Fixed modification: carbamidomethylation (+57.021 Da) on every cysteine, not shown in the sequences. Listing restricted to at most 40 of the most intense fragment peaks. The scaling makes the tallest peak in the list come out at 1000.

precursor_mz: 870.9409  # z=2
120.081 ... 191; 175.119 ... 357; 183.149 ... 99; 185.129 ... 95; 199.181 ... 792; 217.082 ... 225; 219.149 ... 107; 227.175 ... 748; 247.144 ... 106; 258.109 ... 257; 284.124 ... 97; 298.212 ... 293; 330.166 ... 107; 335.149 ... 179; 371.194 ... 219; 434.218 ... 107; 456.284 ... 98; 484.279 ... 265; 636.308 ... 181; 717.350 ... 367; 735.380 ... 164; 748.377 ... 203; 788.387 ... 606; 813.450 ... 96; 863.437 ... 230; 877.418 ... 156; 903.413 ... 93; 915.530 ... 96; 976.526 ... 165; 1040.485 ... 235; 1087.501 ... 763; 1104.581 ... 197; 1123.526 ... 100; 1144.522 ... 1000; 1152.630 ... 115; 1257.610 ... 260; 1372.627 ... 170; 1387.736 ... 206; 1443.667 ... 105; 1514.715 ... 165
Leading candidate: LIAADLGPSDAPWVCR
Probability correct: 99%
Molecular formula: C77H121N21O23S
Mass error: +0.4 ppm
Intensity explained: 70%
Bond coverage: 12 of 15
Protein match: Glutathionylspermidine synthase pre-ATP-grasp-like domain-containing protein (FRAAL4660, Q0RGT4)
Position in protein: 86-101
Organism: Frankia alni
Stretches of unproven order: P8-S9, P12-W13
Peak assignments:
- 175.119: y1+
- 185.129: internal-IA
- 199.181: a2+
- 227.175: b2+
- 258.109: internal-AAD
- 284.124: internal-DAP
- 298.212: b3+
- 335.149: y2+
- 371.194: internal-IAAD
- 434.218: y3+
- 456.284: a5+
- 484.279: b5+
- 717.350: y5+
- 788.387: y6+
- 903.413: y7+
- 1087.501: y9+
- 1144.522: y10+
- 1257.610: y11+
- 1372.627: y12+
- 1443.667: y13+
- 1514.715: y14+

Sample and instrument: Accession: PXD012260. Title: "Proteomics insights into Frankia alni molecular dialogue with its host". The sample derives from Frankia alni ACN14a. The sample: strain: ACN14a. Digestion protease: trypsin. Instrument | Q Exactive.